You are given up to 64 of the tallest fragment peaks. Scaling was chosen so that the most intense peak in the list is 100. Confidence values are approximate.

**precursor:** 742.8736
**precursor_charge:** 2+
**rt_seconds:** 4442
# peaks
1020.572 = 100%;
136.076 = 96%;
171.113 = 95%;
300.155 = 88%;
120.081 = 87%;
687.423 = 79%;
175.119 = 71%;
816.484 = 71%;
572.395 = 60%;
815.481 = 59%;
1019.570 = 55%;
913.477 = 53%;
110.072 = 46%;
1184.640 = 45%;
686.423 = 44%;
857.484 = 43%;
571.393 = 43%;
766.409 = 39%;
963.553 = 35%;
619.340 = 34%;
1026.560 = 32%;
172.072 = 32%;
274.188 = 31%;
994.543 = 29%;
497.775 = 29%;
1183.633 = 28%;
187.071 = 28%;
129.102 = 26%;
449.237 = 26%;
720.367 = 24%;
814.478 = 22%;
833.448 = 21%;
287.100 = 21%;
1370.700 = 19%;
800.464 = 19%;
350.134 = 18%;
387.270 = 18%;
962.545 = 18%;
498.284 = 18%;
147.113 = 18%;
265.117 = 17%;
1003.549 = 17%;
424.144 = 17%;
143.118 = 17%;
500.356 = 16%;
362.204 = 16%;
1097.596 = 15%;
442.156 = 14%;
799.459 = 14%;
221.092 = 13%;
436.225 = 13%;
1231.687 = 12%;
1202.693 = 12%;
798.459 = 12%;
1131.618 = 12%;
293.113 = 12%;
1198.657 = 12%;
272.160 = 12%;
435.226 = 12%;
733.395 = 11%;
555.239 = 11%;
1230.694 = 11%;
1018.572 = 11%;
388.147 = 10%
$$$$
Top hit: NGDTALFFGLSGTGK 0.99
Modified residues: none
Calculated mass: 1483.7307 Da
Mass error: +1.3 ppm
Explained intensity: 23%
Protein: phosphoenolpyruvate carboxykinase (ATP) (Esi_0035_0144, D7FYY3)
Organism: Ectocarpus siliculosus
Precursor neutral mass: 1483.733 Da
Assignments: 147.113 is y1, 362.204 is y4, 449.237 is y5, 619.340 is y7, 766.409 is y8, 913.477 is y9, 1026.560 is y10, 1097.596 is y11, 1198.657 is y12, 1370.700 is y14, 172.072 is b2, 287.100 is b3, 388.147 is b4, 129.102 is y1-H2O, 442.156 is b5-NH3, 555.239 is b6-NH3, 120.081 is imm F

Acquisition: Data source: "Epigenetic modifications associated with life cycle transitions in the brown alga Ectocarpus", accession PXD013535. The sample was obtained from Ectocarpus siliculosus. The sample: strain: Ec32; material: histones from isolated nuclei; extract: acid-extracted histones, SDS-PAGE gel band, protease digest. The sample was digested using trypsin. Setup: Q Exactive HF-X, HCD.